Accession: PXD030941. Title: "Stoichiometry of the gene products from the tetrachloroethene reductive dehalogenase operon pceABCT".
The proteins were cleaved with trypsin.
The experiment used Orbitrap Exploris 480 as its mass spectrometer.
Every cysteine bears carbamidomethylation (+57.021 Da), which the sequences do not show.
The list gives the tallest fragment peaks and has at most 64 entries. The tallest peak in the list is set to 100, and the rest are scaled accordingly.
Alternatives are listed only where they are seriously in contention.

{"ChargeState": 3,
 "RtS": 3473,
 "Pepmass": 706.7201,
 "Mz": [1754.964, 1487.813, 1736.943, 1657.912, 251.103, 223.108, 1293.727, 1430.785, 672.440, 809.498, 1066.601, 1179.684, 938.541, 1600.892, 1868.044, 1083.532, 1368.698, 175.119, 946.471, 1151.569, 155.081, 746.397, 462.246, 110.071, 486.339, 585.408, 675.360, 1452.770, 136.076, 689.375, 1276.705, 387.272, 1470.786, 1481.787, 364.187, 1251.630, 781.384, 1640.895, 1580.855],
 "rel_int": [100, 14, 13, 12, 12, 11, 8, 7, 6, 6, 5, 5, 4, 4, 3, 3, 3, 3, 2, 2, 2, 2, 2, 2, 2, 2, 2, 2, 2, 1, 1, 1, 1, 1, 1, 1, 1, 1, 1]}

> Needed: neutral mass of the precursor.
2117.138 Da, where the mass equals 3 times (m/z − 1.00728).

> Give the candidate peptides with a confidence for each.
1. SYIPGIGHNLQEHSVVLVR, probability 0.99

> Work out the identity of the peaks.
175.119	y1
387.272	y3
486.339	y4
585.408	y5
672.440	y6
809.498	y7
938.541	y8
1066.601	y9
1179.684	y10
1293.727	y11
1430.785	y12
1487.813	y13
1600.892	y14
1657.912	y15
1754.964	y16
1868.044	y17
251.103	b2
364.187	b3
1276.705	y11-NH3
1470.786	y13-NH3
1640.895	y15-NH3
1736.943	y16-H2O
223.108	a2
155.081	int. PG
462.246	int. PGIGH
110.071	Imm-H
136.076	Imm-Y

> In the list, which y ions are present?
y1, y3, y4, y5, y6, y7, y8, y9, y10, y11, y12, y13, y14, y15, y16 and y17.